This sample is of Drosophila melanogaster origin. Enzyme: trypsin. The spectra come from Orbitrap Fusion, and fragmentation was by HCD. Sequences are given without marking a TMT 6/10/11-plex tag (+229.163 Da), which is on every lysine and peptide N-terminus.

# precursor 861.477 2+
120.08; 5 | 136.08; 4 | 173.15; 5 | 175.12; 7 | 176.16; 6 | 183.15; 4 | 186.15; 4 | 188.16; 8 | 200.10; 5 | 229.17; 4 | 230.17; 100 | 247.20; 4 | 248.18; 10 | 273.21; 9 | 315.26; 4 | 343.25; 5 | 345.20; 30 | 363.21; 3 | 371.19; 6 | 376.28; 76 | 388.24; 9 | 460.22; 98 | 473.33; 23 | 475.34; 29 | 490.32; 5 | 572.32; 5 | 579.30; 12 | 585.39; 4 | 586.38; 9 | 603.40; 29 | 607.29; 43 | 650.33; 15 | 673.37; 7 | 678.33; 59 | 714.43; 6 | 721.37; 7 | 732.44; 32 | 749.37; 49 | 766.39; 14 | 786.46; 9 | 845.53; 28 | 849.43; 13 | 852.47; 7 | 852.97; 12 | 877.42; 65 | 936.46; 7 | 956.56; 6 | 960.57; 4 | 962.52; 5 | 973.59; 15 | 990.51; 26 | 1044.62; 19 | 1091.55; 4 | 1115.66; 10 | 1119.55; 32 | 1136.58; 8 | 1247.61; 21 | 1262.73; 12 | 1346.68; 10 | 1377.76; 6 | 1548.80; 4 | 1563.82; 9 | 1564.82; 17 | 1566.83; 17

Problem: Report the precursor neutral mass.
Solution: With 1.00728 as the proton mass, (m/z − 1.00728) × 2 = 1720.939 Da.

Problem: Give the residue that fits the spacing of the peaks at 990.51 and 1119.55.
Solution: Gap: 129.04 | Match: glutamate (E) | Residue mass: 129.04

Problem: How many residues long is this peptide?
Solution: It contains 11 residues.

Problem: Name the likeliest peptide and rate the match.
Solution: DDFAAQLEQVK
How sure: very high, 99%

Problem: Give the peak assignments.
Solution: y1 (376.28) | y2 (475.34) | y3 (603.40) | y4 (732.44) | y5 (845.53) | y6 (973.59) | y7 (1044.62) | y8 (1115.66) | y9 (1262.73) | y10 (1377.76) | b1 (345.20) | b2 (460.22) | b3 (607.29) | b4 (678.33) | b5 (749.37) | b6 (877.42) | b7 (990.51) | b8 (1119.55) | b9 (1247.61) | b10 (1346.68) | y3-H2O (585.39) | y3-NH3 (586.38) | y4-H2O (714.43) | y6-NH3 (956.56) | a3 (579.30) | a4 (650.33) | a5 (721.37) | a6 (849.43) | a7 (962.52) | a8 (1091.55) | precursor-H2O^2 (852.47) | precursor-NH3^2 (852.97) | AQ internal (200.10) | QLE internal (371.19) | imm F (120.08) | whole tag (230.17)

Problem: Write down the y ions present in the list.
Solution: y1, y2, y3, y4, y5, y6, y7, y8, y9 and y10.

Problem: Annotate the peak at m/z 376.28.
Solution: m/z 376.28 corresponds to y1, i.e. the last residue (K), charge 1+.

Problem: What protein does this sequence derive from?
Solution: AT01533p (Tmem214, Q9VKM7), residues 116 to 126.

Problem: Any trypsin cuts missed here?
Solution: No missed cleavages.